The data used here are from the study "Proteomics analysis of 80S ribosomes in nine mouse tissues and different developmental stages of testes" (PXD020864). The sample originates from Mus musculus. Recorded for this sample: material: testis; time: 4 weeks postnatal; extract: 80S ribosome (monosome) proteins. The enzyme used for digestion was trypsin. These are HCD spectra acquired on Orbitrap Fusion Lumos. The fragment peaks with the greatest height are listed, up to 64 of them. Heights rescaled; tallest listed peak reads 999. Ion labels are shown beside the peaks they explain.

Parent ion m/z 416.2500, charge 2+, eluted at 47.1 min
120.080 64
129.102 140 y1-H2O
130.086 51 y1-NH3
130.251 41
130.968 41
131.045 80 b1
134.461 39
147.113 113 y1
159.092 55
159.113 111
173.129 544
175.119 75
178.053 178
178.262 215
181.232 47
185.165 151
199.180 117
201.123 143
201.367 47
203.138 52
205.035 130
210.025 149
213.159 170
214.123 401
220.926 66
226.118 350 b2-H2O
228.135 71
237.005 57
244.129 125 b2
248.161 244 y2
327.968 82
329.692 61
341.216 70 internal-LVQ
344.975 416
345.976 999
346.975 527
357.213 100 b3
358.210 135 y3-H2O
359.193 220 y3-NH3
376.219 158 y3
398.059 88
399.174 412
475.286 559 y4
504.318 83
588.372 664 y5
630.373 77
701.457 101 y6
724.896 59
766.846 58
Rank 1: [Carbamyl]-SLLVQTK
Chance of being right: 85%
Alternatives: something unlisted, probability 15%
Modifications: carbamylation on the N-terminus
Formula: C36H66N10O12
Monoisotopic mass: 830.4862 Da
Precursor mass error: -0.9 ppm
Matched intensity: 35%
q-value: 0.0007
Order not fixed by the main ion series: none